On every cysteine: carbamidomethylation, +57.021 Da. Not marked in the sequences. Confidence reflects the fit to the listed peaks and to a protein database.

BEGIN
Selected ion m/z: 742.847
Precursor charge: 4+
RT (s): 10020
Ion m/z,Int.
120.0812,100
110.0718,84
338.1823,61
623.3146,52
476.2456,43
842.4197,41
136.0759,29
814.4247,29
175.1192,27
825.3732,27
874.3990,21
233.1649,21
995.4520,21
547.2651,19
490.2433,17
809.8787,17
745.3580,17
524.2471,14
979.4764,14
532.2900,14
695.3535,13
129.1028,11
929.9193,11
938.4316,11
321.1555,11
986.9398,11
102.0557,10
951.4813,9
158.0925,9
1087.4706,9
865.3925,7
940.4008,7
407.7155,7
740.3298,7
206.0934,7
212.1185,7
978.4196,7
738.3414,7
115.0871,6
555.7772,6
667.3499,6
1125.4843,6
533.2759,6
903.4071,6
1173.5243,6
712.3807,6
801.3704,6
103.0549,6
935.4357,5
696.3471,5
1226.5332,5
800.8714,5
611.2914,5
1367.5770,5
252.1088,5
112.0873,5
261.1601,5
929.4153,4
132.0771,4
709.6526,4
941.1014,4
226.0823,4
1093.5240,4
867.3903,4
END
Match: FLDRYFHNQEEFVRFDSDVGEYR, confident, 99%
Modifications: none
Molecular formula: C135H186N36O41
Matched intensity: 84%
Bond coverage: 18 of 22
Order not fixed by the main ion series: D3-R4, F12-R14, G20-E21
Assignments: 175.1192 -> y1; 338.1823 -> y2; 524.2471 -> y4; 623.3146 -> y5; 738.3414 -> y6; 825.3732 -> y7; 940.4008 -> y8; 1087.4706 -> y9; 745.3580 -> y12²⁺; 809.8787 -> y13²⁺; 874.3990 -> y14²⁺; 938.4316 -> y15²⁺; 995.4520 -> y16²⁺; 709.6526 -> y17³⁺; 903.4071 -> y21³⁺; 941.1014 -> y22³⁺; 261.1601 -> b2; 532.2900 -> b4; 695.3535 -> b5; 842.4197 -> b6; 979.4764 -> b7; 490.2433 -> b7²⁺; 1093.5240 -> b8; 547.2651 -> b8²⁺; 611.2914 -> b9²⁺; 740.3298 -> b11²⁺; 1173.5243 -> b18²⁺; 158.0925 -> y1-NH3; 321.1555 -> y2-NH3; 1226.5332 -> y10-NH3; 800.8714 -> y13-H2O²⁺; 801.3704 -> y13-NH3²⁺; 865.3925 -> y14-H2O²⁺; 929.4153 -> y15-H2O²⁺; 929.9193 -> y15-NH3²⁺; 986.9398 -> y16-NH3²⁺; 233.1649 -> a2; 814.4247 -> a6; 951.4813 -> a7; 252.1088 -> int. HN; 102.0557 -> immonium E; 110.0718 -> immonium H; 112.0873 -> immonium R-NH3; 120.0812 -> immonium F; 136.0759 -> immonium Y

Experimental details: The sample was taken from Homo sapiens. The sample: material: peripheral blood mononuclear cells; treatment: untreated control; extract: cytoplasmic proteins; method: LC-MS/MS, Q Exactive. Peptide fragmentation: HCD.